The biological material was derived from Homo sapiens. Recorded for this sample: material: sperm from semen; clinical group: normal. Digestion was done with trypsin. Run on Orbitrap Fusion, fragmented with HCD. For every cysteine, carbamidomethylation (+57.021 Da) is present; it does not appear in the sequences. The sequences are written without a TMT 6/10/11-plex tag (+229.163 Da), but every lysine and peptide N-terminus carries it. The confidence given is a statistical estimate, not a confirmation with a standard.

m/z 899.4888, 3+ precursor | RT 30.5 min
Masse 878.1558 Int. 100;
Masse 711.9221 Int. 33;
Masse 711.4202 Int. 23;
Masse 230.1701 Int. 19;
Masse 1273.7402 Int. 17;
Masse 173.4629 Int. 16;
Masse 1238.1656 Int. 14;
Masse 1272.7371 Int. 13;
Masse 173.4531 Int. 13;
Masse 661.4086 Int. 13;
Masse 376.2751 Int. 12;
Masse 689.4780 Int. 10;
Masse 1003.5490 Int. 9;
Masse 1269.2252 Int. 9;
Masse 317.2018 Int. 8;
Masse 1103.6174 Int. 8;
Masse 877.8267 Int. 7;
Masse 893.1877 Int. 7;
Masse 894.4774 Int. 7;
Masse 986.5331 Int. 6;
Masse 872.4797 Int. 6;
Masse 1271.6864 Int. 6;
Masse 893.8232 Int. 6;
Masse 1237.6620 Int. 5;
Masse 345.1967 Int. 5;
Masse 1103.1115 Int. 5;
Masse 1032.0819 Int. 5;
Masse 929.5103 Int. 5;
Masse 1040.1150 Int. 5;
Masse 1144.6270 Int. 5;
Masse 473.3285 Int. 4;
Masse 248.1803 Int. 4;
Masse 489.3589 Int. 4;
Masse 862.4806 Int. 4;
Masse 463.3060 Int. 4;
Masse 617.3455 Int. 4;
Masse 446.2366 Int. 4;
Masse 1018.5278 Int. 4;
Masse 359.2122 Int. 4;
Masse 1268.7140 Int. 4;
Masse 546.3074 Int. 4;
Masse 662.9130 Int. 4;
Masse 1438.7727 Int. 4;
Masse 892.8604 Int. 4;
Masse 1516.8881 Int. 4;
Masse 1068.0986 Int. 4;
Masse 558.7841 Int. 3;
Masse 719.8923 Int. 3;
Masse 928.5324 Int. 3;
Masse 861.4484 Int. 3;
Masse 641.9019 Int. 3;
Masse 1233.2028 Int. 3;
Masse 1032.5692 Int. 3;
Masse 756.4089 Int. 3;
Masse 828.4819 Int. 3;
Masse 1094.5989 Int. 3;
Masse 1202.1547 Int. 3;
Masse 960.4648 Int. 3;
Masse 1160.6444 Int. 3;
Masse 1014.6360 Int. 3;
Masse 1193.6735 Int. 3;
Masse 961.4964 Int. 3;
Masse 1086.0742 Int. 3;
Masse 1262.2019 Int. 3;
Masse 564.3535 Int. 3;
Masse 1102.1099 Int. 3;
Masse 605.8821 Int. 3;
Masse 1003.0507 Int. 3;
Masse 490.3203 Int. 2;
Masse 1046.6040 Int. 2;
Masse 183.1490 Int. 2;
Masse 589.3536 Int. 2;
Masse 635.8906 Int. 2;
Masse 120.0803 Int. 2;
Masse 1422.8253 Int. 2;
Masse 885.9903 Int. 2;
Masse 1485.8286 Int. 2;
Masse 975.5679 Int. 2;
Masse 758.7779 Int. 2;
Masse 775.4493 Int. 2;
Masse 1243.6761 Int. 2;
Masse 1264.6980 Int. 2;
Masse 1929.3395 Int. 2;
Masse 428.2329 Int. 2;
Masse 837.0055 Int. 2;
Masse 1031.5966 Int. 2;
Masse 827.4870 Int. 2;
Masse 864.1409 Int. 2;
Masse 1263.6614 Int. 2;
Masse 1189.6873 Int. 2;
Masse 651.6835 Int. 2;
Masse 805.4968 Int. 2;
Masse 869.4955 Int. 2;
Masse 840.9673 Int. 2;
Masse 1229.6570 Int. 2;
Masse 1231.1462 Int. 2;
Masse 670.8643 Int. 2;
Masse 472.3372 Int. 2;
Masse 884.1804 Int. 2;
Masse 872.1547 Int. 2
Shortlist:
1. DM[+15.9949]AAFNERPIIFALSNPTSK (secure)
Explained intensity: 38%
Source protein: NADP-dependent malic enzyme (ME1, P48163)
Precursor neutral mass: 2695.445 Da
Residues the ladder does not order: F5-E7, P9-I11
Peak identities:
- imm. F, 120.0803
- intact tag, 230.1701
- a1, 317.2018
- b1, 345.1967
- y1, 376.2751
- b2-64, 428.2329
- y2, 463.3060
- y3, 564.3535
- y4, 661.4086
- y5, 775.4493
- y13-17(2+), 828.4819
- y13(2+), 837.0055
- b13(2+), 861.4484
- y6, 862.4806
- precursor-64(3+), 878.1558
- b7-64, 960.4648
- b15(2+), 961.4964
- y7, 975.5679
- b16(2+), 1018.5278
- y16(2+), 1032.0819
- y8, 1046.6040
- y18-17(2+), 1094.5989
- y18(2+), 1103.1115
- y18(2+) 13C, 1103.6174
- y9, 1193.6735
- y12, 1516.8881
Probable co-eluting peptide: STQAPLIIRPDSGNPLDTVLK, charge 3, m/z 898.53; its peaks: y2 489.3589, b3 546.3074, b4 617.3455, y4 689.4780, b6 827.4870, y7 1014.6360, y10 1272.7371